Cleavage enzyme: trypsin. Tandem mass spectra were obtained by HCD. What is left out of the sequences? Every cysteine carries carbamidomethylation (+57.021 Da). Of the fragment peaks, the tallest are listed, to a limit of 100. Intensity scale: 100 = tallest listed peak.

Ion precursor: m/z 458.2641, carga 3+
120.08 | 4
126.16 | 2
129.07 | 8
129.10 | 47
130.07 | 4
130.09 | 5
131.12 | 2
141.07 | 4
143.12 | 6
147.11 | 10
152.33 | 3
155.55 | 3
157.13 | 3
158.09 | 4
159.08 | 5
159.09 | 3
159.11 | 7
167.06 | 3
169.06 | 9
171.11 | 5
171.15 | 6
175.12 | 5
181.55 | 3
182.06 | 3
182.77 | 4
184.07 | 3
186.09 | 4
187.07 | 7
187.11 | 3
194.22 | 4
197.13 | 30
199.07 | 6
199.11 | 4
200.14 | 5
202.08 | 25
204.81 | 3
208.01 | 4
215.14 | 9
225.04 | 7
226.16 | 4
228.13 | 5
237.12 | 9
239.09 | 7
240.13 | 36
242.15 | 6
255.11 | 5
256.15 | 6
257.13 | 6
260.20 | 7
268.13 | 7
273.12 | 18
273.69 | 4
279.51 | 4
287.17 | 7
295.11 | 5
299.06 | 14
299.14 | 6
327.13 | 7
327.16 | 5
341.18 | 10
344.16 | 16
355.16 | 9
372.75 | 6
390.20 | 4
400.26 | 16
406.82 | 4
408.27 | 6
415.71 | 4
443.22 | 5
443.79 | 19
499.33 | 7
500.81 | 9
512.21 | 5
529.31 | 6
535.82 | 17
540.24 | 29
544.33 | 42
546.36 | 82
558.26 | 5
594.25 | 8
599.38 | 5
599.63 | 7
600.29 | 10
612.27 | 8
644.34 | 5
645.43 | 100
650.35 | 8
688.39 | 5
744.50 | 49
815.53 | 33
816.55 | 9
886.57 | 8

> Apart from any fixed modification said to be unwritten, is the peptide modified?
None.

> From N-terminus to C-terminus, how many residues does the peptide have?
14 amino acid residues.

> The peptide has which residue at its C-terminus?
K, that is, lysine.

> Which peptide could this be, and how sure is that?
EGVSNAAVVSAKLK, 99%

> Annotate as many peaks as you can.
147.11: y1 | 260.20: y2 | 546.36: y5 | 273.69: y5++ | 645.43: y6 | 744.50: y7 | 372.75: y7++ | 815.53: y8 | 408.27: y8++ | 886.57: y9 | 443.79: y9++ | 500.81: y10++ | 544.33: y11++ | 187.07: b2 | 558.26: b6 | 129.10: y1-H2O | 130.09: y1-NH3 | 535.82: y11-NH3++ | 169.06: b2-H2O | 268.13: b3-H2O | 355.16: b4-H2O | 540.24: b6-H2O | 159.08: a2 | 143.12: AV-CO internal | 158.09: NA-CO internal | 159.11: VS-CO internal | 171.11: AV internal | 184.07: SN-H2O internal | 186.09: NA internal | 187.11: VS internal | 200.14: AK internal | 202.08: SN internal | 242.15: AAV internal | 255.11: SNA-H2O internal | 257.13: NAA internal | 273.12: SNA internal | 287.17: SAK internal | 344.16: SNAA internal | 400.26: SAKL internal

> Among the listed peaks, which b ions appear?
b2 and b6.

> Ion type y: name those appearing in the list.
y1, y2, y5, y6, y7, y8, y9, y10 and y11.